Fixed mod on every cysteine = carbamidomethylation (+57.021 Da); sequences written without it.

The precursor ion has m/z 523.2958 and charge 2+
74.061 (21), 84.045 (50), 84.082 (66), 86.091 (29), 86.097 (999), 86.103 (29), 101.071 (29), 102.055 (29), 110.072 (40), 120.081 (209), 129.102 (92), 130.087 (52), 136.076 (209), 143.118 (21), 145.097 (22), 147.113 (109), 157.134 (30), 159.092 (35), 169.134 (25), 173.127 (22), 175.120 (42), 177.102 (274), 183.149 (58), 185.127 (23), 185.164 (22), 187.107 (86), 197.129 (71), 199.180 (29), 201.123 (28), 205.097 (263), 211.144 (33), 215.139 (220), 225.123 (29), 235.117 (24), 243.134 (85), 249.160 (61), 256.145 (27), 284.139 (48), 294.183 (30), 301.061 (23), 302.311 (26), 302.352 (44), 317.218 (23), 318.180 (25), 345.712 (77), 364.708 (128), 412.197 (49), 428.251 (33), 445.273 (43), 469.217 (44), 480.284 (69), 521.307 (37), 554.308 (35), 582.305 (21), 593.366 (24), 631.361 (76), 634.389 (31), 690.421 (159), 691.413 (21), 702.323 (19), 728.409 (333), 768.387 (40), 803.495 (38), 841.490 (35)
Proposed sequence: GFLPWQGLK
Estimated probability: 99%
Modified residues: none; Chemical formula: C52H76N12O11; Bonds covered: 6 of 8; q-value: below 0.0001; Protein match: Casein kinase I (QR46_3910, A0A132NQ19); Location: 208-216; Organism: Giardia duodenalis; Precursor neutral mass: 1044.577 Da
Identified fragments:
74.061 21 unknown
84.045 50 Q-NH3 immonium
84.082 66 K-NH3 immonium
86.091 29 unknown
86.097 999 L/I immonium
86.103 29 unknown
101.071 29 Q immonium
102.055 29 unknown
110.072 40 unknown
120.081 209 F immonium
129.102 92 y1-H2O+
130.087 52 y1-NH3+
136.076 209 unknown
143.118 21 unknown
145.097 22 unknown
147.113 109 y1+
157.134 30 unknown
159.092 35 W immonium
169.134 25 unknown
173.127 22 unknown
175.120 42 unknown
177.102 274 a2+
183.149 58 int(LP-CO)
185.127 23 unknown
185.164 22 unknown
187.107 86 unknown
197.129 71 unknown
199.180 29 unknown
201.123 28 unknown
205.097 263 b2+
211.144 33 int(LP)
215.139 220 unknown
225.123 29 unknown
235.117 24 unknown
243.134 85 unknown
249.160 61 unknown
256.145 27 int(PW-CO)
284.139 48 int(PW)
294.183 30 unknown
301.061 23 unknown
302.311 26 unknown
302.352 44 unknown
317.218 23 y3+
318.180 25 b3+
345.712 77 unknown
364.708 128 y6++
412.197 49 int(PWQ)
428.251 33 y4-NH3+
445.273 43 y4+
469.217 44 int(PWQG)
480.284 69 unknown
521.307 37 unknown
554.308 35 unknown
582.305 21 int(PWQGL)
593.366 24 unknown
631.361 76 y5+
634.389 31 unknown
690.421 159 unknown
691.413 21 unknown
702.323 19 unknown
728.409 333 y6+
768.387 40 b7-H2O+
803.495 38 unknown
841.490 35 y7+

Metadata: Species of origin: Giardia duodenalis assemblage B. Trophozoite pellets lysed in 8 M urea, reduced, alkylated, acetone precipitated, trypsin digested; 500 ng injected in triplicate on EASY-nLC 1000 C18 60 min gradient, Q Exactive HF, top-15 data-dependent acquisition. Proteolysis: trypsin. Spectra were acquired by HCD fragmentation; the instrument was Q Exactive HF.